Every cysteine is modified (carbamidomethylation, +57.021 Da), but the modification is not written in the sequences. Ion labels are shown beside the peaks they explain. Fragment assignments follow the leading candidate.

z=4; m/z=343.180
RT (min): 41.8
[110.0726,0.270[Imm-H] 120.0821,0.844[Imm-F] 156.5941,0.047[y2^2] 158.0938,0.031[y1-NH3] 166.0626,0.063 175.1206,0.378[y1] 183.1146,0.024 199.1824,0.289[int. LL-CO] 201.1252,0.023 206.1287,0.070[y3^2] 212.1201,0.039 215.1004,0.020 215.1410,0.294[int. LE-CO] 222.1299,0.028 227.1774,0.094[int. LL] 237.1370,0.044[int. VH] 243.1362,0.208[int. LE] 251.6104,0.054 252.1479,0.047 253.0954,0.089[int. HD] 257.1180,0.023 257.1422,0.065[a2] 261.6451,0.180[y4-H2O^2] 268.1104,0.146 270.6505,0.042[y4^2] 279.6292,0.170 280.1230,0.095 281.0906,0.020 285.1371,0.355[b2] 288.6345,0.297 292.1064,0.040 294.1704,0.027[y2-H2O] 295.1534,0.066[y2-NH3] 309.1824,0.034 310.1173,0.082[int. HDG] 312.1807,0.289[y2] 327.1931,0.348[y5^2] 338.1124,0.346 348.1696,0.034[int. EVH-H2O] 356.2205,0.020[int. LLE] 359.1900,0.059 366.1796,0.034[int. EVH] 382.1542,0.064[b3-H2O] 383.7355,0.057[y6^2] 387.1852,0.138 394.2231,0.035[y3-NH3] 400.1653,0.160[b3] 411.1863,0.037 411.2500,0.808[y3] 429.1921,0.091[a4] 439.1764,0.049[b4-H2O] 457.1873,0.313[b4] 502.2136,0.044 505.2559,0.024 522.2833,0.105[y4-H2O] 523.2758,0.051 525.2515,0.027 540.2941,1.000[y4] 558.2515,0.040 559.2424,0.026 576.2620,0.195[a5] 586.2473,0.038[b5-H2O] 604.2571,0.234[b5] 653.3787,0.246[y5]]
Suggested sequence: FHDGFLLEVHR - highly likely, 90%
Formula: C64H92N18O16; Share of listed intensity explained: 80%; From protein: Centrosomal protein of 76 kDa (CEP76, Q8TAP6); Species: Homo sapiens; Observed mass: 1368.691 Da

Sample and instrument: The sample analysed here came from Homo sapiens. The fragmentation method was HCD.